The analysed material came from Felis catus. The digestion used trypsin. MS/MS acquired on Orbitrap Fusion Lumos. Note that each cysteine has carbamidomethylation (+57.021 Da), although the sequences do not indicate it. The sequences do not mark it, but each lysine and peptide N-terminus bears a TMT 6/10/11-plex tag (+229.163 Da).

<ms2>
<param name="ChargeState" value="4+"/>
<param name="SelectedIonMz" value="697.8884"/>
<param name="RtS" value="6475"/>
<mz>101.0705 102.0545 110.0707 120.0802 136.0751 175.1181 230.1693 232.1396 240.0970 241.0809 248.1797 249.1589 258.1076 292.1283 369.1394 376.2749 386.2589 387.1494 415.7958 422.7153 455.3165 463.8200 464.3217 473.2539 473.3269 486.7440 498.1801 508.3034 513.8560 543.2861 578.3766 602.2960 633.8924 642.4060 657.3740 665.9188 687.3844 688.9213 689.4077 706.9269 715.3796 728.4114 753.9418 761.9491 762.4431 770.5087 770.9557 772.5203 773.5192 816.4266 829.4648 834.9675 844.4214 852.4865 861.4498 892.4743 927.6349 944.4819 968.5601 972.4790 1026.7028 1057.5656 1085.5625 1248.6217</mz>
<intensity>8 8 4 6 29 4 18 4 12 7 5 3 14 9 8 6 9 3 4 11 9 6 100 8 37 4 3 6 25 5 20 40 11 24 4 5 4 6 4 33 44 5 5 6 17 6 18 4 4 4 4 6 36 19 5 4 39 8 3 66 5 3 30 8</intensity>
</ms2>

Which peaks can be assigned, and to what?
376.2749 [y1 +K], 473.3269 [y2 +P], 415.7958 [y3^2 +K], 927.6349 [y4 +P], 464.3217 [y4^2], 1026.7028 [y5 +V], 513.8560 [y5^2], 578.3766 [y6^2 +E], 642.4060 [y7^2 +Q], 706.9269 [y8^2 +E], 770.9557 [y9^2 +Q], 852.4865 [y10^2 +Y], 473.2539 [b2 +NE], 602.2960 [b3 +E], 715.3796 [b4 +L], 844.4214 [b5 +E], 972.4790 [b6 +Q], 1085.5625 [b7 +L], 1248.6217 [b8 +Y], 455.3165 [y2-H2O], 633.8924 [y7-NH3^2], 761.9491 [y9-H2O^2], 762.4431 [y9-NH3^2], 687.3844 [a4], 816.4266 [a5], 944.4819 [a6], 1057.5656 [a7], 240.0970 [int. EQ-H2O], 258.1076 [int. EQ], 292.1283 [int. YQ], 369.1394 [int. EQE-H2O], 387.1494 [int. EQE], 101.0705 [Q immonium], 102.0545 [E immonium], 136.0751 [Y immonium], 230.1693 [intact tag]

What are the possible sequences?
NEELEQLYQEQEVPKPK - near certain